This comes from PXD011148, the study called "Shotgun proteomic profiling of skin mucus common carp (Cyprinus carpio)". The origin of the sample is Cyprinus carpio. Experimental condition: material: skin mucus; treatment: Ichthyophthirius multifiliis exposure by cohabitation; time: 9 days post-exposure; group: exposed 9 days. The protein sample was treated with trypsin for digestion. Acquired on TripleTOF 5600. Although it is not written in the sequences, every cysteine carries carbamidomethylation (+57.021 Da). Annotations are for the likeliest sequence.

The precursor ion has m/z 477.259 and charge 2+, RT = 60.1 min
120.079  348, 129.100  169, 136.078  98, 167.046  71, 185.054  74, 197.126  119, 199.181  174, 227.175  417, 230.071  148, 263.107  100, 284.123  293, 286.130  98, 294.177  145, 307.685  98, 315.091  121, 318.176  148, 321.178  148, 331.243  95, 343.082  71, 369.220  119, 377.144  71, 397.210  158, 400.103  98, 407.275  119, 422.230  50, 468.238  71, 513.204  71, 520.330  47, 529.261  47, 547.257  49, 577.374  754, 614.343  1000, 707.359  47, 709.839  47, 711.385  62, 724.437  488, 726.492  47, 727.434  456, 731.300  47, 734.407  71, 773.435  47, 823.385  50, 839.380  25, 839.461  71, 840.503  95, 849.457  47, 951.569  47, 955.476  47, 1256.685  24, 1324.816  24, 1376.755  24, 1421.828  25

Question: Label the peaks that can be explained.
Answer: 294.18: y(2) +FK | 577.37: y(5) +GLL | 724.44: y(6) +F | 839.46: y(7) +D | 377.14: b(3) +NDF | 547.26: b(5) +GL | 129.10: y(1)-H2O | 120.08: imm F

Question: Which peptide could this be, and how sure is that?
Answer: NDFGLLFK (0.99)

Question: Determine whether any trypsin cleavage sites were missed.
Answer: The peptide contains none.

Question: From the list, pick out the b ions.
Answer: b3 and b5.

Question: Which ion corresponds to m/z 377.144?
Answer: m/z: 377.144 | Ion: b(3) | Description: the first 3 residues (NDF), charge 1+

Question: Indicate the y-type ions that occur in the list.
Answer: y2, y5, y6 and y7.